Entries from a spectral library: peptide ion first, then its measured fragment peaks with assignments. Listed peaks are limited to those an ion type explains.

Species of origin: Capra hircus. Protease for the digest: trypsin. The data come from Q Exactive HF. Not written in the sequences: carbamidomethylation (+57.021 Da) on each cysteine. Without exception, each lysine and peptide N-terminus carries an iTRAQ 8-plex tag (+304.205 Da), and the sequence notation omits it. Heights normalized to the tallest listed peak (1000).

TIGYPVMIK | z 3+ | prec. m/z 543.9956
104.053/242 Imm-M;136.076/1000 Imm-Y;169.134/313 internal PV-CO
197.128/197 internal PV;305.210/153 intact tag;406.256/197 b1
451.313/551 y1;519.341/146 b2;558.348/114 b3-H2O
564.399/207 y2;576.362/593 b3;695.437/259 y3
711.430/299 a4;739.428/346 b4
How sure: very strong

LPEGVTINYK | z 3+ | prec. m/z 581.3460
129.102/69 internal GV-CO;136.076/140 Imm-Y;157.098/33 internal GV
183.113/28 internal VT-H2O;199.108/52 internal PE-CO;201.124/28 internal VT
227.103/101 internal PE;228.135/26 internal IN;240.135/57 internal GVT-H2O
258.145/34 internal GVT;284.124/132 internal PEG;383.192/33 internal PEGV
390.298/101 a1;418.293/1000 b1;451.318/258 y1
484.241/20 internal PEGVT;614.376/137 y2;644.388/93 b3
701.410/264 b4;711.392/82 y3-NH3;728.422/134 y3
772.478/32 a5;800.478/97 b5;824.476/15 y4-NH3
841.509/24 y4;883.517/88 b6-H2O;901.527/42 b6
942.553/18 y5
How sure: very strong

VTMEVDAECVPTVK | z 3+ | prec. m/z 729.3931
102.055/249 Imm-E;104.053/84 Imm-M;133.043/457 Imm-C(cam)
159.077/101 internal DA-CO;171.113/228 internal PT-CO;181.097/205 internal PT-H2O
187.072/136 internal DA;199.107/183 internal PT;201.087/75 internal AE
215.102/100 internal VD;261.091/67 internal ME;305.209/203 intact tag
316.114/56 internal DAE;362.137/67 internal TME;374.746/214 y4^2
376.281/62 a1;404.277/748 b1;451.315/694 y1
487.315/117 b2-H2O;505.326/340 b2;550.383/379 y2
618.355/74 b3-H2O;636.366/325 b3;651.431/300 y3
737.412/97 a4;748.484/1000 y4;765.408/943 b4
864.477/317 b5;979.504/739 b6;1050.540/318 b7
1179.584/282 b8
How sure: very strong

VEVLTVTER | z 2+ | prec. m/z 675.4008
102.055/88 Imm-E;112.087/139 Imm-R-NH3;158.093/154 y1-NH3
175.119/1000 y1;304.164/172 y2;376.282/122 a1
388.183/240 y3-NH3;404.277/506 b1;405.211/162 y3
443.250/83 internal EVLT;504.277/158 y4;533.320/468 b2
605.327/276 y5;632.389/409 b3;718.408/321 y6
745.474/215 b4;817.476/475 y7;828.508/168 b5-H2O
928.511/186 y8-H2O;946.522/700 y8
How sure: very strong

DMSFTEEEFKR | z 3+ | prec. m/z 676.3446
102.055/211 Imm-E;104.053/101 Imm-M;175.119/411 y1
377.747/116 y3^2;420.237/775 b1;442.269/1000 y4^2
498.277/277 y5-NH3^2;506.789/259 y5^2;551.276/244 b2
620.297/158 b3-H2O;638.311/282 b3;754.488/124 y3
785.374/153 b4;804.403/119 y10^2;868.416/102 b5-H2O
883.528/102 y4;1012.566/154 y5;1015.472/114 b6
1141.614/128 y6;1242.664/196 y7;1389.705/111 y8
1476.759/108 y9
How sure: very strong

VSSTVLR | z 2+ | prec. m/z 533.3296
112.087/106 Imm-R-NH3;158.093/177 y1-NH3;175.119/1000 y1
258.109/127 internal SST-H2O;271.178/238 y2-NH3;276.119/69 internal SST
288.205/115 y2;370.248/70 y3-NH3;375.187/91 internal SSTV
387.272/92 y3;404.277/374 b1;488.320/104 y4
491.309/96 b2;524.323/77 prec-H2O^2;575.353/156 y5
578.340/77 b3;661.380/180 b4-H2O;662.385/633 y6
679.395/260 b4;760.449/84 b5-H2O;778.461/89 b5
How sure: very strong